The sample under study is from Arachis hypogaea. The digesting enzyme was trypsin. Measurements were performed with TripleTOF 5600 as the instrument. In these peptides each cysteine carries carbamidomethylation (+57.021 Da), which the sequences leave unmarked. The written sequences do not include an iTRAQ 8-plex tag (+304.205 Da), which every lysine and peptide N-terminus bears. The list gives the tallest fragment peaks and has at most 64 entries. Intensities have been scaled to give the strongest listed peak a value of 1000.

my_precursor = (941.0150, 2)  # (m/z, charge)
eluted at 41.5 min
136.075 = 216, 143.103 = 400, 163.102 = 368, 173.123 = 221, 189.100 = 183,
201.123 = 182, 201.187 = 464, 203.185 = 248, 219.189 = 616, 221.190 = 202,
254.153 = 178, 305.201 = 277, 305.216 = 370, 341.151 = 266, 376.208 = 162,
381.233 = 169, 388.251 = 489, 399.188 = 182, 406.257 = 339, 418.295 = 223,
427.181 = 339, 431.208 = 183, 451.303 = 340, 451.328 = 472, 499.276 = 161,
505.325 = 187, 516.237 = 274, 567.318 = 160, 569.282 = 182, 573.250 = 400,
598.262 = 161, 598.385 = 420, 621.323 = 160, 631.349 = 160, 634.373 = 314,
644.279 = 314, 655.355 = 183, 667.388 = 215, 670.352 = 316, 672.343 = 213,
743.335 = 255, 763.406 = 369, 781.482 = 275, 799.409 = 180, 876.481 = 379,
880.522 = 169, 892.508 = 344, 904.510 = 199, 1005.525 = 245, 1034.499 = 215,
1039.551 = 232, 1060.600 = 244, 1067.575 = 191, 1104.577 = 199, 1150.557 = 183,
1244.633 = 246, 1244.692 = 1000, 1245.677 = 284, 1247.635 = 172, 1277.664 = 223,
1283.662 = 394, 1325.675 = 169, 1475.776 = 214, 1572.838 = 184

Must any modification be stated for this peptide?
No, there is none to report.

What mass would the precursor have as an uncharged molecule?
Neutral mass: 1880.015 Da; formula: (m/z − 1.00728) × 2.

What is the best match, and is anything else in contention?
- TVEEIYEDFK | 99%

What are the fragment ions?
598.385 -> y2 | 1005.525 -> y5 | 1247.635 -> y7 | 1475.776 -> y9 | 406.257 -> b1 | 505.325 -> b2 | 634.373 -> b3 | 763.406 -> b4 | 876.481 -> b5 | 1039.551 -> b6 | 136.075 -> immonium Y